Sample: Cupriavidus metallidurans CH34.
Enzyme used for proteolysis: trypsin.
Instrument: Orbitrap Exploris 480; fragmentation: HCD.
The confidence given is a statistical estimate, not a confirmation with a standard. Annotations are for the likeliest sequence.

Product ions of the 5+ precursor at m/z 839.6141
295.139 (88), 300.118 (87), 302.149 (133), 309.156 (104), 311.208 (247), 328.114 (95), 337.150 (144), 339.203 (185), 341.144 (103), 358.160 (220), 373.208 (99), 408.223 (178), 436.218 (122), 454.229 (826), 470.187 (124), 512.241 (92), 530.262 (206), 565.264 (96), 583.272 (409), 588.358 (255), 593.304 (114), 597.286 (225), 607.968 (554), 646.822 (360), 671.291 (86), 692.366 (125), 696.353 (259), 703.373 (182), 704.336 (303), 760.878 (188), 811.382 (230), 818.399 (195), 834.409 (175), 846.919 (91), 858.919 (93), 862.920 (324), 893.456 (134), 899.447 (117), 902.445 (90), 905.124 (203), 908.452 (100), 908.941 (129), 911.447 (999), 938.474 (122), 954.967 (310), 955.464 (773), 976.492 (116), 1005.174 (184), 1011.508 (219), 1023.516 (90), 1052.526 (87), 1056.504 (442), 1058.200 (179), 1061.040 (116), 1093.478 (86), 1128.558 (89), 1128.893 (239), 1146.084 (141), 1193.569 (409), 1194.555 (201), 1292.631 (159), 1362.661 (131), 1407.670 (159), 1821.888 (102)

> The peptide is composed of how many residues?
It contains 40 residues.

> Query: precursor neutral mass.
Neutral mass = 5 × (m/z − 1.00728) = 4193.034 Da.

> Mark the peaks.
m/z 300.118: internal PDS
m/z 302.149: internal PGF
m/z 328.114: internal DPD
m/z 339.203: internal PGAI
m/z 358.160: b3
m/z 454.229: internal PGAID
m/z 512.241: b5
m/z 530.262: internal PGFID
m/z 565.264: b6-18
m/z 583.272: b6
m/z 597.286: y10(2+)
m/z 607.968: y16(3+)
m/z 646.822: y11(2+)
m/z 696.353: b7
m/z 703.373: y6
m/z 704.336: y12(2+)
m/z 760.878: y13(2+)
m/z 811.382: b8
m/z 818.399: y7
m/z 834.409: y14(2+)
m/z 862.920: y15(2+)
m/z 902.445: y16-18(2+)
m/z 905.124: y25(3+)
m/z 911.447: y16(2+)
m/z 954.967: y17(2+)
m/z 955.464: y8
m/z 1005.174: y28(3+)
m/z 1011.508: y18(2+)
m/z 1052.526: y19-17(2+)
m/z 1056.504: y9
m/z 1061.040: y19(2+)
m/z 1128.558: y32(3+)
m/z 1128.893: y32(3+)+i
m/z 1146.084: y21(2+)
m/z 1193.569: y10
m/z 1292.631: y11
m/z 1407.670: y12
m/z 1821.888: y16

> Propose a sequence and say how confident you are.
{"IDEPGAIDPDSASNVVEGHGLVLSPGFIDVHTHDDTNVVR": "very strong, 99%"}